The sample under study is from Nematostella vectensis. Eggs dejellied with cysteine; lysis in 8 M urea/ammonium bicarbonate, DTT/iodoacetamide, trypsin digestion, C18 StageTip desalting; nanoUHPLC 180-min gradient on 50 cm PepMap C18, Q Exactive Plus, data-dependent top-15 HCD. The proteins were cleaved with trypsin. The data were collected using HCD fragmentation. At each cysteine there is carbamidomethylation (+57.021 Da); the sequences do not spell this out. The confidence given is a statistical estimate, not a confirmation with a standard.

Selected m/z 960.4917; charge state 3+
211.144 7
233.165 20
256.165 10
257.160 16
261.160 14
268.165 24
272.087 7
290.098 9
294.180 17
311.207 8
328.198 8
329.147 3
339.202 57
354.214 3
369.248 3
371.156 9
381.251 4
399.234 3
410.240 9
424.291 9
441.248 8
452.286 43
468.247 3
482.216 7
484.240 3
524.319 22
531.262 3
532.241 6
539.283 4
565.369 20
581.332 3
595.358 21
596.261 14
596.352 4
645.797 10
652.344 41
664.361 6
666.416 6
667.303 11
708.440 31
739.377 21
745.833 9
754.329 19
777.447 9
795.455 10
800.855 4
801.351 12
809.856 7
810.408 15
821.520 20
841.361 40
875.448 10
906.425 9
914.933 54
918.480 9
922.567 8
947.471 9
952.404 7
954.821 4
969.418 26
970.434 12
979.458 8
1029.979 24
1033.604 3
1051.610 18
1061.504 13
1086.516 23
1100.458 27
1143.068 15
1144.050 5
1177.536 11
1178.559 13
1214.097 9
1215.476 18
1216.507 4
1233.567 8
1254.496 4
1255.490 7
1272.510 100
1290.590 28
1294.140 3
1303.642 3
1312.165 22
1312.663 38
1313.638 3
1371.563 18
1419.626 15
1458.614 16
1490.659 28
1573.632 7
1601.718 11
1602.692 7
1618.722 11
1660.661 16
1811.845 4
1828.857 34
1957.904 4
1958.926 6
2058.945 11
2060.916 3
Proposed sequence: AGKPVAALITEPIQAEGGDNHASPNFFK (confident)
Modifications: none
Molecular formula: C129H199N35O40
Calculated mass: 2878.4614 Da
Intensity explained: 62%
Cleavages seen: 21 of 27
From protein: (S)-3-amino-2-methylpropionate transaminase (NEMVEDRAFT_v1g227385, A7SPT6)
Protein's organism: Nematostella vectensis
Order not shown by the fragments: A1-K3, P12-I13, G18-D19, P24-N25, F27-K28
Fragment ions: 211.14 int(PI), 256.17 int(AAL), 257.16 b(3), 268.17 int(PVA), 294.18 y(2), 329.15 int(QAE), 339.20 int(PIQ), 354.21 b(4), 369.25 int(AALI), 410.24 int(PIQA), 441.25 y(3), 452.29 int(PVAAL), 468.25 int(EPIQ), 524.32 b(6), 531.26 y(9)²⁺, 539.28 int(PIQAE), 565.37 int(PVAALI), 595.36 b(7), 645.80 y(12)²⁺, 652.34 y(5), 708.44 b(8), 739.38 y(6), 745.83 y(14)²⁺, 795.46 b(16)²⁺, 800.86 y(15)-H2O²⁺, 801.35 y(15)-NH3²⁺, 809.86 y(15)²⁺, 810.41 y(7), 821.52 b(9), 906.43 y(17)-NH3²⁺, 914.93 y(17)²⁺, 922.57 b(10), 947.47 y(8), 954.82 p-NH3³⁺, 970.43 y(18)-H2O²⁺, 979.46 y(18)²⁺, 1029.98 y(19)²⁺, 1033.60 b(11)-H2O, 1051.61 b(11), 1061.50 y(9), 1086.52 y(20)²⁺, 1143.07 y(21)²⁺, 1214.10 y(23)²⁺, 1233.57 y(11), 1290.59 y(12), 1303.64 y(25)-NH3²⁺, 1312.17 y(25)²⁺, 1312.66 y(25)²⁺ iso1, 1419.63 y(13), 1490.66 y(14), 1601.72 y(15)-NH3, 1618.72 y(15), 1811.85 y(17)-NH3, 1828.86 y(17), 1957.90 y(18), 2058.95 y(19)
Looks chimeric with: LFSDSVGDMQSSANCFR (2+), giving 261.16 b(2), 482.22 y(3), 596.26 y(4), 754.33 y(6), 841.36 y(7), 952.40 b(9), 969.42 y(8), 1100.46 y(9), 1272.51 y(11), 1458.61 y(13), 1573.63 y(14), 1660.66 y(15)